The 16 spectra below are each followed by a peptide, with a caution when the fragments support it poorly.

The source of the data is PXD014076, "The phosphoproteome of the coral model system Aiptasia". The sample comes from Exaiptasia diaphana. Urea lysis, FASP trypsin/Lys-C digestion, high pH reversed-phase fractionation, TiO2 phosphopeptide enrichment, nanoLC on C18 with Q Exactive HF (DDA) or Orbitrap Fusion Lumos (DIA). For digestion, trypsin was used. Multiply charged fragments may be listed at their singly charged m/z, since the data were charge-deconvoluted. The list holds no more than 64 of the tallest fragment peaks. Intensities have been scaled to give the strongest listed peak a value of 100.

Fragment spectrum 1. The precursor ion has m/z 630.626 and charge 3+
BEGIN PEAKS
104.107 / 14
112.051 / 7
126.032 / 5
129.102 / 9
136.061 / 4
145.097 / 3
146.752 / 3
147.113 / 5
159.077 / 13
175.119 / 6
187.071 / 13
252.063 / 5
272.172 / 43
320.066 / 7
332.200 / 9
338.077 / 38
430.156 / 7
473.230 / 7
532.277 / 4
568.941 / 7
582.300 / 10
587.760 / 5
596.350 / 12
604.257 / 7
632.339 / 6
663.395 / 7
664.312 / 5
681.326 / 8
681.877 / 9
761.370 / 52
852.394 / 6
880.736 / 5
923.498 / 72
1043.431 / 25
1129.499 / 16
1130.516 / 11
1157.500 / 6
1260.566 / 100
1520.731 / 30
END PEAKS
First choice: DANEVEVKEDPPKS[+79.9663]PR (90%)
Chemical formula: C76H125N22O32P; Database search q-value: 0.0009; Organism: Exaiptasia diaphana; Observed mass: 1888.856 Da
Peak labels: 175.119 is y1; 272.172 is y2; 664.312 is y5; 761.370 is y6; 681.326 is y11++; 852.394 is y14++; 187.071 is b2; 430.156 is b4; 1129.499 is b10; 663.395 is y6-H3PO4; 332.200 is y6-H3PO4++; 632.339 is y11-H3PO4++; 681.877 is y12-H3PO4++; 1520.731 is b14-H3PO4; 159.077 is a2; 1130.516 is b10 isotope

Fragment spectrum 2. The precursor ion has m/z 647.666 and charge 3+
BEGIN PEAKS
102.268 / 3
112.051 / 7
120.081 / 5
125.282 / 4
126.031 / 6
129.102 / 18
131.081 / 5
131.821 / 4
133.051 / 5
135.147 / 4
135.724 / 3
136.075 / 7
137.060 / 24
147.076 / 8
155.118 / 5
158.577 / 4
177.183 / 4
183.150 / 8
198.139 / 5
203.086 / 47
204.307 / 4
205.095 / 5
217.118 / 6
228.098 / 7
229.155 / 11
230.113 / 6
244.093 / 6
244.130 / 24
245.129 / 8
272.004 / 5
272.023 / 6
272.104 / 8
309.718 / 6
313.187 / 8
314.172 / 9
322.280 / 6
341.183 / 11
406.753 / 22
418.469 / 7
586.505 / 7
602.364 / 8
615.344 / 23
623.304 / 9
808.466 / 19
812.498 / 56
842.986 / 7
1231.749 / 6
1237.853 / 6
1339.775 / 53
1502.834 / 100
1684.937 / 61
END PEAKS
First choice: SAS[+79.9663]IYGDNKLPLEGLKR (50%) / S[+79.9663]ASIYGDNKLPLEGLKR (40%)
The fragments leave the site open.
Observed mass: 1939.976 Da
Peak labels, taking the likeliest candidate: 602.364 is y5; 812.498 is y7; 406.753 is y7++; 1339.775 is y12; 1502.834 is y13; 808.466 is y14++; 1684.937 is y15-H3PO4; 228.098 is b3-H3PO4; 341.183 is b4-H3PO4; 131.081 is a2; 136.075 is immonium Y

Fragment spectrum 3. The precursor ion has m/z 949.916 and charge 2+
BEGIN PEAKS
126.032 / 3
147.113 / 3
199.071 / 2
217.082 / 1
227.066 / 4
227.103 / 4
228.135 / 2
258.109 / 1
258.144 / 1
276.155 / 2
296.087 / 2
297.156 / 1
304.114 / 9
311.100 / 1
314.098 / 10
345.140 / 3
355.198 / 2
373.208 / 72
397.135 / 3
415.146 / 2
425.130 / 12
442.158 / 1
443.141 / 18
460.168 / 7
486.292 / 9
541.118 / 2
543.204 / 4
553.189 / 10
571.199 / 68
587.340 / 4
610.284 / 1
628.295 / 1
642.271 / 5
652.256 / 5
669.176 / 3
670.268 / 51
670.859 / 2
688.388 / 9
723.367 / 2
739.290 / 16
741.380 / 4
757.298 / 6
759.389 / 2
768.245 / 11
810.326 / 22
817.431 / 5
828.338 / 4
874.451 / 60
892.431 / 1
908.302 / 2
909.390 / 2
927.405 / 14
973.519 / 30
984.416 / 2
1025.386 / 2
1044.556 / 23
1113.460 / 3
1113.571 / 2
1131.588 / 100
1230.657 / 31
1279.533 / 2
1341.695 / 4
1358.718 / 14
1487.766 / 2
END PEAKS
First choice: [+42.0106]-S[+79.9663]DSEQVSAVGETTLPEK (90%) / [+42.0106]-SDS[+79.9663]EQVSAVGETTLPEK (10%)
The fragments leave the site open.
Chemical formula: C75H124N19O36P; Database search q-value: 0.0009; Organism: Exaiptasia diaphana; Observed mass: 1897.817 Da
Peak labels, taking the likeliest candidate: 147.113 is y1; 276.155 is y2; 373.208 is y3; 486.292 is y4; 587.340 is y5; 688.388 is y6; 817.431 is y7; 874.451 is y8; 973.519 is y9; 1044.556 is y10; 1131.588 is y11; 1230.657 is y12; 1358.718 is y13; 1487.766 is y14; 541.118 is b4; 669.176 is b5; 768.245 is b6; 1025.386 is b9; 258.144 is y2-H2O; 355.198 is y3-H2O; 1113.571 is y11-H2O; 1341.695 is y13-NH3; 670.859 is y13-H2O++; 227.066 is b2-H3PO4; 314.098 is b3-H3PO4; 443.141 is b4-H3PO4; 571.199 is b5-H3PO4; 670.268 is b6-H3PO4; 757.298 is b7-H3PO4; 828.338 is b8-H3PO4; 908.302 is b8-H2O; 927.405 is b9-H3PO4; 1113.460 is b11-H3PO4; 199.071 is internal SE-H2O; 217.082 is internal SE; 227.103 is internal PE; 228.135 is internal QV; 258.109 is internal EQ; 345.140 is internal SEQ; 460.168 is internal DSEQ

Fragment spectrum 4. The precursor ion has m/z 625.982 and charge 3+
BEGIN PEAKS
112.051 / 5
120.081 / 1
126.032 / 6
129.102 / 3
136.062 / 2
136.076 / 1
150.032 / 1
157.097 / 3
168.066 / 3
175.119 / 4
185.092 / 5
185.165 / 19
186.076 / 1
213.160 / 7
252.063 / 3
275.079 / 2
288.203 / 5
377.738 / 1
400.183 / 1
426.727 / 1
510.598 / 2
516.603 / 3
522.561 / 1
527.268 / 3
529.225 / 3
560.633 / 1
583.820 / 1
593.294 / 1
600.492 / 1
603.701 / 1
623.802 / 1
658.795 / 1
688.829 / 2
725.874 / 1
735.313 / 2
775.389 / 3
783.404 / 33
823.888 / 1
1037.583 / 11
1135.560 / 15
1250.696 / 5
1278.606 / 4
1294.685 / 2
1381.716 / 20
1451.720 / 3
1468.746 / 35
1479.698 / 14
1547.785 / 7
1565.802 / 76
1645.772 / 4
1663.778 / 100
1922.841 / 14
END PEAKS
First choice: VLPSSQEPGELRQS[+79.9663]LR (99%)
Chemical formula: C76H131N24O29P; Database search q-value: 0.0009; Organism: Exaiptasia diaphana; Observed mass: 1874.924 Da
Peak labels: 175.119 is y1; 288.203 is y2; 426.727 is y6++; 1135.560 is y9; 1479.698 is y12; 1663.778 is y14; 213.160 is b2; 377.738 is y6-H3PO4++; 1037.583 is y9-H3PO4; 583.820 is y10-H3PO4++; 623.802 is y10-H2O++; 1294.685 is y11-H3PO4; 1381.716 is y12-H3PO4; 1468.746 is y13-H3PO4; 1565.802 is y14-H3PO4; 1645.772 is y14-H2O; 783.404 is y14-H3PO4++; 185.165 is a2; 157.097 is internal PS-CO; 185.092 is internal PS; 400.183 is internal PSSQ; 529.225 is internal PSSQE

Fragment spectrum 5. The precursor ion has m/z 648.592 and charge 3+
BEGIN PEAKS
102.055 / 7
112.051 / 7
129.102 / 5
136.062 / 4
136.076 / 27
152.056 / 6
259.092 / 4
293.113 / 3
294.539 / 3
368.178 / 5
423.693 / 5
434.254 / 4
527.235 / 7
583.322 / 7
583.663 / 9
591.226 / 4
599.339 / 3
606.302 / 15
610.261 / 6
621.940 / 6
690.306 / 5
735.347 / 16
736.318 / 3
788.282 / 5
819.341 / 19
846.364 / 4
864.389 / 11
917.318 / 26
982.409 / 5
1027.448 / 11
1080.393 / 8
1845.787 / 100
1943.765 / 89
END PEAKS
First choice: RWS[+79.9663]DYEYEEGDKMR (99%)
Chemical formula: C80H115N22O31PS; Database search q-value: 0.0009; Observed mass: 1942.754 Da
Peak labels: 434.254 is y3; 606.302 is y5; 735.347 is y6; 368.178 is y6++; 864.389 is y7; 1027.448 is y8; 788.282 is b5; 917.318 is b6; 1080.393 is b7; 846.364 is y7-H2O; 423.693 is y7-H2O++; 527.235 is b4-H3PO4; 690.306 is b5-H3PO4; 819.341 is b6-H3PO4; 982.409 is b7-H3PO4; 1943.765 is prec; 102.055 is immonium E; 136.076 is immonium Y

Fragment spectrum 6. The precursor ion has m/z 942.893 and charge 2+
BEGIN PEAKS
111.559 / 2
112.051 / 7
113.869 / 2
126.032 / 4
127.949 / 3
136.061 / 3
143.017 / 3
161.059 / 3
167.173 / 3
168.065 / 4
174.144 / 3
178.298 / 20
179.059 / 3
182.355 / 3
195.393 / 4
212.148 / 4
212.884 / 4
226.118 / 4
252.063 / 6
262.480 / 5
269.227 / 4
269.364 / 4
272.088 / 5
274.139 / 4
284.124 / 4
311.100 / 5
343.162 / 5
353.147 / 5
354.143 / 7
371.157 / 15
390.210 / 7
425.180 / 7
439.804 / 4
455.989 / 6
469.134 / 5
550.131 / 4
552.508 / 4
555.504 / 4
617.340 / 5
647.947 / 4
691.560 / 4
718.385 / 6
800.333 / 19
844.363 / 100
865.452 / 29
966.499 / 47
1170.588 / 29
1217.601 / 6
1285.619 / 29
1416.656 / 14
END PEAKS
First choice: SS[+79.9663]DVMDGFTFTNLNTR (50%) / S[+79.9663]SDVMDGFTFTNLNTR (50%)
The fragments leave the site open.
Organism: Exaiptasia diaphana; Observed mass: 1883.771 Da
Peak labels, taking the likeliest candidate: 390.210 is y3; 617.340 is y5; 718.385 is y6; 865.452 is y7; 966.499 is y8; 1170.588 is y10; 1285.619 is y11; 1416.656 is y12; 469.134 is b4; 272.088 is b3-H3PO4; 371.157 is b4-H3PO4

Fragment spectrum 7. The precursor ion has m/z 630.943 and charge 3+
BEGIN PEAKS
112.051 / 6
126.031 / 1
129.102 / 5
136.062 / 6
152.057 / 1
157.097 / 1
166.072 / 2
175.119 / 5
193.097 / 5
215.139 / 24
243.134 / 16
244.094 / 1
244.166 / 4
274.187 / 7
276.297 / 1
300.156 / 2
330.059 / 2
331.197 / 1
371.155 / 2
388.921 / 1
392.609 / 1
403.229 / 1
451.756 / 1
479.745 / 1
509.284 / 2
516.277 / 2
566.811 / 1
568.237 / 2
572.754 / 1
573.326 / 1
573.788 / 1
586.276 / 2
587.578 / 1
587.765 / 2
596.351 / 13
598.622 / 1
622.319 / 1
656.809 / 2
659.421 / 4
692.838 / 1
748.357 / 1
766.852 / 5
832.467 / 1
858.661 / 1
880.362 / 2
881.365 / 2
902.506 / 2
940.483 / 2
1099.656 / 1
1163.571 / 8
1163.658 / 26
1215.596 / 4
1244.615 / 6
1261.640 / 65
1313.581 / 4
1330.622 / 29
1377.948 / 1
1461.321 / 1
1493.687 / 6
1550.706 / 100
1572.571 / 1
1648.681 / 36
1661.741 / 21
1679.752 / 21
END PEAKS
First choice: LEGYDS[+79.9663]DEAGDKKEVR (95%)
Chemical formula: C75H120N21O34P; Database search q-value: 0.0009; Observed mass: 1889.807 Da
Peak labels: 175.119 is y1; 274.187 is y2; 403.229 is y3; 659.421 is y5; 902.506 is y8; 451.756 is y8++; 516.277 is y9++; 573.788 is y10++; 1313.581 is y11; 1648.681 is y14; 243.134 is b2; 300.156 is b3; 1215.596 is y11-H3PO4; 1330.622 is y12-H3PO4; 1493.687 is y13-H3PO4; 1550.706 is y14-H3PO4; 1679.752 is y15-H3PO4; 880.362 is y15-H2O++; 215.139 is a2; 244.094 is internal AGD

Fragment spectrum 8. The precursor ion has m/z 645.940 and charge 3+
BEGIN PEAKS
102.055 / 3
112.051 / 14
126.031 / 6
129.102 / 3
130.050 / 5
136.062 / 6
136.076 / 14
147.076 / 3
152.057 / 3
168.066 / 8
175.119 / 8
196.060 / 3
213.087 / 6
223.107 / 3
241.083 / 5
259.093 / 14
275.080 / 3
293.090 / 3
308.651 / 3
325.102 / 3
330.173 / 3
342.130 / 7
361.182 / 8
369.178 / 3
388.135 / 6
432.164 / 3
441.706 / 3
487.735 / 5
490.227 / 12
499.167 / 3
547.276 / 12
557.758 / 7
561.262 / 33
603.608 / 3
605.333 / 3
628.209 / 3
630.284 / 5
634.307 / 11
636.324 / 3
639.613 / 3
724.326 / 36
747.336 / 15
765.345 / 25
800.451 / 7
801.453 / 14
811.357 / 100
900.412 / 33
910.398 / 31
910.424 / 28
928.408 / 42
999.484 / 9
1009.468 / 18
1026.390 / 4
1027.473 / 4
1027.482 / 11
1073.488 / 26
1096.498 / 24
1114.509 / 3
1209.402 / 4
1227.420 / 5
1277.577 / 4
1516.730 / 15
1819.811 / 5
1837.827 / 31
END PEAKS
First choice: S[+79.9663]SRPHSMYVSYAEGER (65%) / SS[+79.9663]RPHSMYVSYAEGER (25%) / SSRPHS[+79.9663]MYVSYAEGER (10%)
The fragments leave the site open.
Organism: Exaiptasia diaphana; Observed mass: 1934.798 Da
Peak labels, taking the likeliest candidate: 175.119 is y1; 361.182 is y3; 490.227 is y4; 561.262 is y5; 724.326 is y6; 811.357 is y7; 910.424 is y8; 1073.488 is y9; 432.164 is b7++; 1026.390 is b8; 547.276 is b5-H3PO4; 634.307 is b6-H3PO4; 765.345 is b7-H3PO4; 928.408 is b8-H3PO4; 1027.482 is b9-H3PO4; 1114.509 is b10-H3PO4; 557.758 is b10-H3PO4++; 1277.577 is b11-H3PO4; 102.055 is immonium E; 136.076 is immonium Y

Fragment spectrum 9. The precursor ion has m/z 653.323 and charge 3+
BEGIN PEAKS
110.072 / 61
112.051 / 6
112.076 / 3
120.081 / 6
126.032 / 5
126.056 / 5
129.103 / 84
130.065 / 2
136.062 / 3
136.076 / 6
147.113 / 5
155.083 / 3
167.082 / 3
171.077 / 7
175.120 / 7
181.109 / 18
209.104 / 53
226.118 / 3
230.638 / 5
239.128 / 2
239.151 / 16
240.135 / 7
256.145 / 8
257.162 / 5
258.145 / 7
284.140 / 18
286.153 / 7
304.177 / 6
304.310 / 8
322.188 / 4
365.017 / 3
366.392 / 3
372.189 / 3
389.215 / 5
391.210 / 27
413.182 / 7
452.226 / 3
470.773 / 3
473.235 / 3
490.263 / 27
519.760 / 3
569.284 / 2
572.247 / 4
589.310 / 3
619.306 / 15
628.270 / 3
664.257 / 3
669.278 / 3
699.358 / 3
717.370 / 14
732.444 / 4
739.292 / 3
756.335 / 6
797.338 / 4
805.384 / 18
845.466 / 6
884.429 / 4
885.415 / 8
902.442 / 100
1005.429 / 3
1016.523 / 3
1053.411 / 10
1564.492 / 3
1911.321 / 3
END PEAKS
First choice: HAIS[+79.9663]PTQKLPWETNQK (95%)
Chemical formula: C84H133N24O28P; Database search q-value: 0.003; Organism: Exaiptasia diaphana; Observed mass: 1956.947 Da
Peak labels: 147.113 is y1; 389.215 is y3; 490.263 is y4; 619.306 is y5; 805.384 is y6; 902.442 is y7; 209.104 is b2; 322.188 is b3; 129.103 is y1-H2O; 257.162 is y2-H2O; 258.145 is y2-NH3; 372.189 is y3-NH3; 473.235 is y4-NH3; 884.429 is y7-H2O; 885.415 is y7-NH3; 304.177 is b3-H2O; 391.210 is b4-H3PO4; 589.310 is b6-H3PO4; 669.278 is b6-H2O; 717.370 is b7-H3PO4; 797.338 is b7-H2O; 845.466 is b8-H3PO4; 519.760 is b9-H2O++; 181.109 is a2; 256.145 is internal PW-CO; 284.140 is internal PW; 413.182 is internal PWE; 628.270 is internal PWETN; 756.335 is internal PWETNQ; 110.072 is immonium H

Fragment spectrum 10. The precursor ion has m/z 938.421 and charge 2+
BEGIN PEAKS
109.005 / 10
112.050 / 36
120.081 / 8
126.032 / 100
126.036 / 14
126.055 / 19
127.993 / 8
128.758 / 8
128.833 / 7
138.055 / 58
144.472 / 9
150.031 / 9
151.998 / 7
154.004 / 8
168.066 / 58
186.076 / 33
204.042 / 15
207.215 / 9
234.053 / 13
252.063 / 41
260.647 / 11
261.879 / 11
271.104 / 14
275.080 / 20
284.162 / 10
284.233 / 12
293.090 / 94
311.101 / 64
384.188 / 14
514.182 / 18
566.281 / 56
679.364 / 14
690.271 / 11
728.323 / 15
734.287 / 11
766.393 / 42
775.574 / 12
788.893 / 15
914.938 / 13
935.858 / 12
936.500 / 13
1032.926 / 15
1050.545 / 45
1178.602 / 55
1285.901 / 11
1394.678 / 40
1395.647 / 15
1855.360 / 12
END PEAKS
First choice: S[+79.9663]NSLTDGANGLSIGSTSSK (55%) / SNS[+79.9663]LTDGANGLSIGSTSSK (30%)
The fragments leave the site open.
Organism: Exaiptasia diaphana; Observed mass: 1874.827 Da
Peak labels, taking the likeliest candidate: 566.281 is y6; 679.364 is y7; 766.393 is y8; 936.500 is y10; 1050.545 is y11; 1178.602 is y13; 1394.678 is y15; 788.893 is y17-H2O++; 271.104 is b3-H3PO4; 384.188 is b4-H3PO4; 728.323 is b8-H3PO4

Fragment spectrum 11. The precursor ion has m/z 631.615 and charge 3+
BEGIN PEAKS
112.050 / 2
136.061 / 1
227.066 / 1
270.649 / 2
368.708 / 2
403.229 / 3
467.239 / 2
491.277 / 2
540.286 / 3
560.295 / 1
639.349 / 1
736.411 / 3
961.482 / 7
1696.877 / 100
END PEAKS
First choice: [+42.0106]-S[+79.9663]DIERPVS[+79.9663]APVHLDR (90%)
Chemical formula: C74H123N23O31P2; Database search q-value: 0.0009; Organism: Exaiptasia diaphana; Observed mass: 1891.823 Da
Peak labels: 403.229 is y3; 540.286 is y4; 270.649 is y4++; 639.349 is y5; 736.411 is y6; 368.708 is y6++; 227.066 is b2-H3PO4

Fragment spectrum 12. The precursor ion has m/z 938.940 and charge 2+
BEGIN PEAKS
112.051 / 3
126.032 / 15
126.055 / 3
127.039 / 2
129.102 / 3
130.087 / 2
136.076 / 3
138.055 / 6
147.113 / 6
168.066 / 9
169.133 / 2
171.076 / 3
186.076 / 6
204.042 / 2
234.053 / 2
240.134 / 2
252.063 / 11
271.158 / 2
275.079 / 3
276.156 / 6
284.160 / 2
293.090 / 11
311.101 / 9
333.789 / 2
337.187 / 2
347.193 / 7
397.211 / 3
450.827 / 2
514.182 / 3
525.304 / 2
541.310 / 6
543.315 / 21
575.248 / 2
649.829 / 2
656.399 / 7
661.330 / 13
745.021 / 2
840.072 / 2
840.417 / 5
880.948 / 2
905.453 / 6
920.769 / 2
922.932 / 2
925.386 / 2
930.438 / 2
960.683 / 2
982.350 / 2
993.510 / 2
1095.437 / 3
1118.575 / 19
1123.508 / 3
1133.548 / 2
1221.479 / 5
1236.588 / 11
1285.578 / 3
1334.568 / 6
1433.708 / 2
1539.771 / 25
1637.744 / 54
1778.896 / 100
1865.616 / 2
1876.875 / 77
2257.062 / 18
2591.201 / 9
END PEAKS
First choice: [-17.0265]-QKPPSAS[+79.9663]PSYDIPVAEK (95%)
Chemical formula: C81H126N19O30P; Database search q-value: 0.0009; Observed mass: 1875.865 Da
Peak labels: 147.113 is y1; 276.156 is y2; 347.193 is y3; 543.315 is y5; 656.399 is y6; 1118.575 is y10; 1285.578 is y11; 1637.744 is y15; 240.134 is b2; 337.187 is b3; 1221.479 is b11; 1334.568 is b12; 129.102 is y1-H2O; 130.087 is y1-NH3; 525.304 is y5-H2O; 1539.771 is y15-H3PO4; 661.330 is b7-H3PO4; 925.386 is b9-H2O; 1123.508 is b11-H3PO4; 1236.588 is b12-H3PO4; 1876.875 is prec; 397.211 is internal PVAE; 136.076 is immonium Y

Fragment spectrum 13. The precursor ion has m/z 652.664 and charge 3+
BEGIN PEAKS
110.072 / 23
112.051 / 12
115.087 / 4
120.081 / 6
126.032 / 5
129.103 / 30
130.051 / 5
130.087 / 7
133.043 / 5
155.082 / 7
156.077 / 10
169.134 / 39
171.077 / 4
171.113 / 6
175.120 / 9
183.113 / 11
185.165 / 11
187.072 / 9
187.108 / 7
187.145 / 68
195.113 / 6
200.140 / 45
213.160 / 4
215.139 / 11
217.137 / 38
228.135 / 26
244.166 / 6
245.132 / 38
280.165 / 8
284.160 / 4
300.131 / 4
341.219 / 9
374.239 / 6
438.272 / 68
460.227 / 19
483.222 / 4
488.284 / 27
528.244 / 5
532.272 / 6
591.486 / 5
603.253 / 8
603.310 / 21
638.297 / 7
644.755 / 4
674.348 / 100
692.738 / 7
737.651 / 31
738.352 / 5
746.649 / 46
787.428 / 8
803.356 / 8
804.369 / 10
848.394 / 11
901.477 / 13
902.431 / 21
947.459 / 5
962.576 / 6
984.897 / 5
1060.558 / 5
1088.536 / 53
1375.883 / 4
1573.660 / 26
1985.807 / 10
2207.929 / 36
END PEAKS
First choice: NLNGQQTLGENIADNGGIK (90%)
Chemical formula: C80H134N26O31; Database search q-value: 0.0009; Organism: Exaiptasia diaphana; Observed mass: 1954.970 Da
Peak labels: 374.239 is y4; 488.284 is y5; 603.310 is y6; 674.348 is y7; 787.428 is y8; 901.477 is y9; 228.135 is b2; 129.103 is y1-H2O; 130.087 is y1-NH3; 638.297 is b6-NH3; 738.352 is b7-H2O; 200.140 is a2; 300.131 is internal NGQ

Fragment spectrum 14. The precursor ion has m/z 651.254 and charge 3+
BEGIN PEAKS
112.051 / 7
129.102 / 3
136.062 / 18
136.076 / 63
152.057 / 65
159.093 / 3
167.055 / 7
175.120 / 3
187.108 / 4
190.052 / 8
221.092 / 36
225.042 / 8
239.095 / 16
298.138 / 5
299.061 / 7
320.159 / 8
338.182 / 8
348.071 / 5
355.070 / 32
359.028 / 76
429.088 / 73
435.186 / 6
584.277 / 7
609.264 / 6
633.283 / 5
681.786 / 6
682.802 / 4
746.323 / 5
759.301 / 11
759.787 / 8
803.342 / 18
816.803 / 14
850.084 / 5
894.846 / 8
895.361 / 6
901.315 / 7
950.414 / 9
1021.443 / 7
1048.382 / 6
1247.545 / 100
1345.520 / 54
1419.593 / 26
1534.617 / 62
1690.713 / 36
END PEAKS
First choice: YGVDGDPEAFGHS[+79.9663]DSYR (55%) / YGVDGDPEAFGHSDS[+79.9663]YR (45%)
The fragments leave the site open.
Organism: Exaiptasia diaphana; Observed mass: 1950.740 Da
Peak labels, taking the likeliest candidate: 175.120 is y1; 338.182 is y2; 901.315 is y7; 1048.382 is y8; 1345.520 is y11; 759.301 is y13++; 816.803 is y14++; 894.846 is y16++; 221.092 is b2; 320.159 is b3; 435.186 is b4; 609.264 is y5-H3PO4; 746.323 is y6-H3PO4; 803.342 is y7-H3PO4; 950.414 is y8-H3PO4; 1021.443 is y9-H3PO4; 1247.545 is y11-H3PO4; 681.786 is y12-H3PO4++; 1419.593 is y13-H3PO4; 1534.617 is y14-H3PO4; 1690.713 is y16-H3PO4; 298.138 is internal PEA; 136.076 is immonium Y; 895.361 is y16++ isotope

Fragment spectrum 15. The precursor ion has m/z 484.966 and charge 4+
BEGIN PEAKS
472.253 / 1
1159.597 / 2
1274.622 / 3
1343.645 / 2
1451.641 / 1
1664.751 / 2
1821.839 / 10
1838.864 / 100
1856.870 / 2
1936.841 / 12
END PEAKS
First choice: HRSDS[+79.9663]DRDRPYPAER (45%) / HRS[+79.9663]DSDRDRPYPAER (40%)
The fragments leave the site open.
Observed mass: 1935.835 Da
Peak labels, taking the likeliest candidate: 472.253 is y4; 1159.597 is y9; 1274.622 is y10; 1343.645 is y11-H3PO4; 1664.751 is b14-H3PO4; 1936.841 is prec

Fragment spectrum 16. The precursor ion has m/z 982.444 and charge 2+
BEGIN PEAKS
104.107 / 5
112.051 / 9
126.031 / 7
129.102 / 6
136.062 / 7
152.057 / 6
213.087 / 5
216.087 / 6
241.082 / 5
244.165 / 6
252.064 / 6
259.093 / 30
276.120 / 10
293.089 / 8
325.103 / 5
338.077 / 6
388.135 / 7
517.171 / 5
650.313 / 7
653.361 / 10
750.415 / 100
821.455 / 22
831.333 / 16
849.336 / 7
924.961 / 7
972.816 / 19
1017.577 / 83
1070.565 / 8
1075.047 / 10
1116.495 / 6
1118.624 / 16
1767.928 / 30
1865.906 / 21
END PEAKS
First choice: VS[+79.9663]PSDS[+79.9663]LTPVAPPPNTPK (40%) / VS[+79.9663]PS[+79.9663]DSLTPVAPPPNTPK (35%) / VSPS[+79.9663]DS[+79.9663]LTPVAPPPNTPK (10%)
The fragments leave the site open.
Organism: Exaiptasia diaphana; Observed mass: 1962.873 Da
Peak labels, taking the likeliest candidate: 244.165 is y2; 653.361 is y6; 750.415 is y7; 821.455 is y8; 1017.577 is y10; 1118.624 is y11; 129.102 is y1-H2O; 849.336 is b8-H3PO4; 1116.495 is b11-H3PO4